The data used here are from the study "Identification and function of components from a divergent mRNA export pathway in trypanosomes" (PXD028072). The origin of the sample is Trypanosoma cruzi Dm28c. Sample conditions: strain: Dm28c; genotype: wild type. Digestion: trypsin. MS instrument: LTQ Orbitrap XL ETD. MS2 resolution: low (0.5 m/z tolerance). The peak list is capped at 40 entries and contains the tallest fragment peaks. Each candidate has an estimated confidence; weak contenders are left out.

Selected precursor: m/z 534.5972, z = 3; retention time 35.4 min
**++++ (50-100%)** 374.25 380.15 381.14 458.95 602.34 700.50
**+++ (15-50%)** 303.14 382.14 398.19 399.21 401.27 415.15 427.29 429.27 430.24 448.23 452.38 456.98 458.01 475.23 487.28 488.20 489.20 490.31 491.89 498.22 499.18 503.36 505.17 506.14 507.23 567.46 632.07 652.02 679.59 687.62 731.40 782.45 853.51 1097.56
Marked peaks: 303.14 = y2, 374.25 = y3, 487.28 = y4, 602.34 = y5, 731.40 = y6, 782.45 = b7-18, 853.51 = b8-18, 427.29 = b8-18(2+), 491.89 = b9-18(2+) or y13(3+)
Match: EADNEKLAEDLAQR [firm]
PTMs: none | Molecular formula: C65H108N20O27 | Share of listed intensity explained: 22% | Order not shown by the fragments: E1-A8, Q13-R14